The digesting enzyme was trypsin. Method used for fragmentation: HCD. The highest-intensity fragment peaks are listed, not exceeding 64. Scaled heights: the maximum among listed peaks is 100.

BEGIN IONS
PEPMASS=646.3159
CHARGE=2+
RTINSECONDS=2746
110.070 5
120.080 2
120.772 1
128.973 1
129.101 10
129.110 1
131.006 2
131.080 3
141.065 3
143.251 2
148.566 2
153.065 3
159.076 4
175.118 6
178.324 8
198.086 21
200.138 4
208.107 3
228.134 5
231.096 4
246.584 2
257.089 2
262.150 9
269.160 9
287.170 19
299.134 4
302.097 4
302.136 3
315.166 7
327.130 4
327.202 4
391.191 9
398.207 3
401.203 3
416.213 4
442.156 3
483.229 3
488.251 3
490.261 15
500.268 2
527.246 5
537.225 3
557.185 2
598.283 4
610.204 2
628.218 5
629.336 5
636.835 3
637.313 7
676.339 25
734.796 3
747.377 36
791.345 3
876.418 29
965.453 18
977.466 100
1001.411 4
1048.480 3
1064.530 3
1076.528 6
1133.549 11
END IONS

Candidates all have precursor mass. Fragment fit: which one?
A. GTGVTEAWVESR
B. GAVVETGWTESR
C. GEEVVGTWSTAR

Answer: A (GTGVTEAWVESR).

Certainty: secure, 99%
Ions assigned: {"175.12": "y1", "262.15": "y2", "391.19": "y3", "490.26": "y4", "676.34": "y5", "747.38": "y6", "876.42": "y7", "977.47": "y8", "1076.53": "y9", "1133.55": "y10", "159.08": "b2", "315.17": "b4", "416.21": "b5", "141.07": "b2-H2O", "198.09": "b3-H2O", "398.21": "b5-H2O", "527.25": "b6-H2O", "598.28": "b7-H2O", "131.08": "a2", "287.17": "a4", "637.31": "precursor-H2O++", "231.10": "internal TE", "302.14": "internal TEA", "401.20": "internal VTEA"}